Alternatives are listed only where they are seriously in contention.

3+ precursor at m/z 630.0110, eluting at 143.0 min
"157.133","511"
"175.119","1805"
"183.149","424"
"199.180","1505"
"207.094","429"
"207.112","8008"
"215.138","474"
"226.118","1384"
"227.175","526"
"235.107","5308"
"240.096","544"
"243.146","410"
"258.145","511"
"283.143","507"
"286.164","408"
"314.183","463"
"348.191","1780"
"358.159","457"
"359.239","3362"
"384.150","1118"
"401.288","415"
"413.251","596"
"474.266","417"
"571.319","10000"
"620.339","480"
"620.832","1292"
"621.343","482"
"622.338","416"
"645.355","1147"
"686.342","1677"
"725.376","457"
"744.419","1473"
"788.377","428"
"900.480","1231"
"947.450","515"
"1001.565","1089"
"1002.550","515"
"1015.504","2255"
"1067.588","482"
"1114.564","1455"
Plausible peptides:
1. SFLIANKVDTIDPDLAR - 0.99
Elemental formula: C84H138N22O27
Calculated monoisotopic mass: 1887.0102 Da
Intensity explained: 73%
Observed mass: 1887.011 Da
Residues whose order the peaks leave open: S1-F2, I4-K7, T10-I11, L15-A16
Assignments: {"y5": 571.319, "a2": 207.112, "b2": 235.107, "y3": 359.239, "y9": 1015.504, "y1": 175.119, "b3": 348.191, "y6": 686.342, "int(LI-CO)": 199.180, "y10": 1114.564, "y8": 900.480, "int(ANKV)": 413.251, "int(LI)": 227.175, "int(TI)": 215.138, "int(ANK)": 314.183, "y4": 474.266, "int(NK)": 243.146, "y5²⁺": 286.164}

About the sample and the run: The sample analysed here came from Pseudomonas aeruginosa PAO1. Digestion was done with trypsin. Instrument of acquisition: Q Exactive.